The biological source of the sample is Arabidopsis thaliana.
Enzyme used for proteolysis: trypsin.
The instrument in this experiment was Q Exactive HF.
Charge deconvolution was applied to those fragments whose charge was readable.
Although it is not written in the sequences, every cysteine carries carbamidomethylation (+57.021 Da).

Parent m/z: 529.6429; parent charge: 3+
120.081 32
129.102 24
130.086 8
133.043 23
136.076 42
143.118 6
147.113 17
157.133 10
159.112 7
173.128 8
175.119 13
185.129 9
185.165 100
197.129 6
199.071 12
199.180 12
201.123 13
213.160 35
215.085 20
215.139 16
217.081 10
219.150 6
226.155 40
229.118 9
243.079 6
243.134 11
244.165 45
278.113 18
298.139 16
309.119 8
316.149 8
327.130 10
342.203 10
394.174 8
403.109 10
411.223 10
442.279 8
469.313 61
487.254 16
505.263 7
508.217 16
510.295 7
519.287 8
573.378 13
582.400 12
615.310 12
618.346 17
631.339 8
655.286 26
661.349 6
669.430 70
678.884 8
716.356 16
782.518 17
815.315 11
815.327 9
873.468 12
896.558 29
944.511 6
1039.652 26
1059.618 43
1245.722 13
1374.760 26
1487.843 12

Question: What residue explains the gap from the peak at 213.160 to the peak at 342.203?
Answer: With a residue mass of 129.043, glutamate (E) matches the gap of 129.043.

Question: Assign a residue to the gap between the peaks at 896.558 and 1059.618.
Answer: The residue matching the gap of 163.060 is tyrosine (Y), residue mass 163.063.

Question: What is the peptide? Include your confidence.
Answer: {"VIESVYNISLPKPK": "99%"}

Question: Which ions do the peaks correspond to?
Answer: y1-H2O+ at 129.102, y1-NH3+ at 130.086, imm Y at 136.076, y1+ at 147.113, internal-IS-CO at 173.128, a2+ at 185.165, internal-ES-H2O at 199.071, internal-IS at 201.123, b2+ at 213.160, internal-IE-CO at 215.139, internal-ES at 217.081, y2-H2O+ at 226.155, internal-IE at 243.134, y2+ at 244.165, internal-YN at 278.113, internal-ESV-H2O at 298.139, internal-ESV at 316.149, b3+ at 342.203, b4-H2O+ at 411.223, y4+ at 469.313, b5-H2O+ at 510.295, y5+ at 582.400, y6+ at 669.430, y12-H2O++ at 678.884, y7+ at 782.518, y8+ at 896.558, y9+ at 1059.618, y11+ at 1245.722, y12+ at 1374.760, y13+ at 1487.843

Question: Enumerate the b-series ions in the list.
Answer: b2 and b3.

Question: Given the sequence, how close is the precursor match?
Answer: Error -0.7 ppm vs. calculated m/z 529.6433.

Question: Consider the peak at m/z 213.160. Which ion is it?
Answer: What appears at m/z 213.160 is b2+, namely the first 2 residues (VI), charge 1+.

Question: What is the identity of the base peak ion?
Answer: m/z 185.165 is labelled a2+, which refers to the first 2 residues (VI), charge 1+, minus CO.